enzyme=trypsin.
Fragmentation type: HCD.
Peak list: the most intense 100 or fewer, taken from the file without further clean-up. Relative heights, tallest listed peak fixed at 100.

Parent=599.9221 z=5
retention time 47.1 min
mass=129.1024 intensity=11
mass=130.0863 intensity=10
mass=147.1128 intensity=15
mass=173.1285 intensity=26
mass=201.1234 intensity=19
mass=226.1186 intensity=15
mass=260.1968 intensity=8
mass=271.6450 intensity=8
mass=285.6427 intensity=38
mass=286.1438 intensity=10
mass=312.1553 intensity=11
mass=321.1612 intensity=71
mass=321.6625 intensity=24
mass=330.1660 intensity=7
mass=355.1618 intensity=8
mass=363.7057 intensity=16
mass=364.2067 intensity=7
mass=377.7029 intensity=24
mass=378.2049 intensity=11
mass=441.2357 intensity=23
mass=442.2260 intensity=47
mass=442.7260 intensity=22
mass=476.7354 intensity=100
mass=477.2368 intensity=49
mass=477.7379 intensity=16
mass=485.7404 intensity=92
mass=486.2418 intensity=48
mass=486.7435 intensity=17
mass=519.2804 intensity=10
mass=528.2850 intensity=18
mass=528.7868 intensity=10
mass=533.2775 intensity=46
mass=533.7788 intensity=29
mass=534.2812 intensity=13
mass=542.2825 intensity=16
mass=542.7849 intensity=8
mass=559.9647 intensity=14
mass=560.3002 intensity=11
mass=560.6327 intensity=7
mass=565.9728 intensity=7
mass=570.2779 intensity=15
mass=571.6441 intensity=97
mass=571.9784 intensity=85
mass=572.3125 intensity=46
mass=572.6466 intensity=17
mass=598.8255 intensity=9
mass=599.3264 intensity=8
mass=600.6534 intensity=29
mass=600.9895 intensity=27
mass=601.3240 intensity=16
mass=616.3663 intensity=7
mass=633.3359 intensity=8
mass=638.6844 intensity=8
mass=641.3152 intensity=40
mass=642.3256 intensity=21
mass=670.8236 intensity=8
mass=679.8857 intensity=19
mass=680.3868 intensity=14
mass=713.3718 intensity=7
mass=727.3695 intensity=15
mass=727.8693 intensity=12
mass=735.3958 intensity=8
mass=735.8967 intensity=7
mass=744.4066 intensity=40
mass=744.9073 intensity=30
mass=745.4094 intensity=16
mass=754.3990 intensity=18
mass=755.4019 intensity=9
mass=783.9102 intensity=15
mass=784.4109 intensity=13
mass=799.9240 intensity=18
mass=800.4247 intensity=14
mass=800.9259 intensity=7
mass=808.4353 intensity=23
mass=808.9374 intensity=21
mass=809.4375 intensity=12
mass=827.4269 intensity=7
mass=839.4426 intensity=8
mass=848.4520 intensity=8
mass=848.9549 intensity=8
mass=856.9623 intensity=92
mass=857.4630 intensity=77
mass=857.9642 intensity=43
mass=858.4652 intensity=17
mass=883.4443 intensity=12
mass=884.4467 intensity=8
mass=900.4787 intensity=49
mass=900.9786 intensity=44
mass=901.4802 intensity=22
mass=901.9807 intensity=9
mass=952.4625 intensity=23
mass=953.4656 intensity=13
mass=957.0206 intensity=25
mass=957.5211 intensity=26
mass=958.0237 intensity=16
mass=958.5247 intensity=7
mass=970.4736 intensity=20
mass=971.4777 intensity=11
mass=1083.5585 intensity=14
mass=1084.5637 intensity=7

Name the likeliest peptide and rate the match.
RFHEALESILSPQETLKERDENLLK
Assignment confidence: 99%

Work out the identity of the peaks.
147.1128 (y1+), 260.1968 (y2+), 616.3663 (y5+), 679.8857 (y11++), 744.4066 (y12++), 808.4353 (y13++), 856.9623 (y14++), 571.6441 (y14+++), 900.4787 (y15++), 957.0206 (y16++), 441.2357 (b3+), 570.2779 (b4+), 285.6427 (b4++), 641.3152 (b5+), 321.1612 (b5++), 754.3990 (b6+), 377.7029 (b6++), 883.4443 (b7+), 442.2260 (b7++), 970.4736 (b8+), 485.7404 (b8++), 1083.5585 (b9+), 542.2825 (b9++), 129.1024 (y1-H2O+), 130.0863 (y1-NH3+), 735.3958 (y12-H2O++), 799.9240 (y13-NH3++), 848.4520 (y14-NH3++), 312.1553 (b5-H2O++), 952.4625 (b8-H2O+), 476.7354 (b8-H2O++), 533.2775 (b9-H2O++), 633.3359 (b11-H2O++), 173.1285 (int(SI-CO)), 201.1234 (int(SI)), 226.1186 (int(PQ)), 330.1660 (int(LES)), 355.1618 (int(PQE)), 286.1438 (b4++ M+1), 321.6625 (b5++ M+1), 378.2049 (b6++ M+1), 442.7260 (b7++ M+1), 477.2368 (b8-H2O++ M+1), 477.7379 (b8-H2O++ M+2), 486.2418 (b8++ M+1), 486.7435 (b8++ M+2), 533.7788 (b9-H2O++ M+1), 534.2812 (b9-H2O++ M+2), 542.7849 (b9++ M+1), 571.9784 (y14+++ M+1), 572.3125 (y14+++ M+2), 572.6466 (y14+++ M+3), 680.3868 (y11++ M+1), 735.8967 (y12-H2O++ M+1), 744.9073 (y12++ M+1), 745.4094 (y12++ M+2), 755.4019 (b6+ M+1), 800.4247 (y13-NH3++ M+1), 800.9259 (y13-NH3++ M+2), 808.9374 (y13++ M+1), 809.4375 (y13++ M+2), 848.9549 (y14-NH3++ M+1), 857.4630 (y14++ M+1), 857.9642 (y14++ M+2), 858.4652 (y14++ M+3), 884.4467 (b7+ M+1), 900.9786 (y15++ M+1), 901.4802 (y15++ M+2), 901.9807 (y15++ M+3), 953.4656 (b8-H2O+ M+1), 957.5211 (y16++ M+1), 958.0237 (y16++ M+2), 958.5247 (y16++ M+3), 971.4777 (b8+ M+1), 1084.5637 (b9+ M+1)